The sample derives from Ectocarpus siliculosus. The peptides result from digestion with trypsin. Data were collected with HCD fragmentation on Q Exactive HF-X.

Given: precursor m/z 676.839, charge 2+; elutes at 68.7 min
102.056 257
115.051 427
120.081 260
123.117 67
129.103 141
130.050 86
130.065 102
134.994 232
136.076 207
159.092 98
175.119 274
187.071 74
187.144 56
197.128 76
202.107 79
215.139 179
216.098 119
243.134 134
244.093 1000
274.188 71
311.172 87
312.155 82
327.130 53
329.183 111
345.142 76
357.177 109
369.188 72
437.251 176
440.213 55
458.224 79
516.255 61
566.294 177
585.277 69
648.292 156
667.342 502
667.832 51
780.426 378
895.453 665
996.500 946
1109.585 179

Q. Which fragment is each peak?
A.
- y1, 175.119
- y2, 274.188
- y3, 437.251
- y4, 566.294
- y5, 667.342
- y6, 780.426
- y7, 895.453
- y8, 996.500
- y9, 1109.585
- b2, 115.051
- b3, 244.093
- b4, 357.177
- b5, 458.224
- b5-18, 440.213
- a3, 216.098
- a4, 329.183
- parent-18^2, 667.832
- int. GE, 187.071
- int. LT-28, 187.144
- int. LT-18, 197.128
- int. LT, 215.139
- int. EL, 243.134
- Imm-E, 102.056
- Imm-Y, 136.076

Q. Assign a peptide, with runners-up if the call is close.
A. GGELTDLTEYVR
Confidence in the match: near certain

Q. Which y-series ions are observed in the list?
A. y1, y2, y3, y4, y5, y6, y7, y8 and y9.

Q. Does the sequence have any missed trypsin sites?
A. No missed cleavages.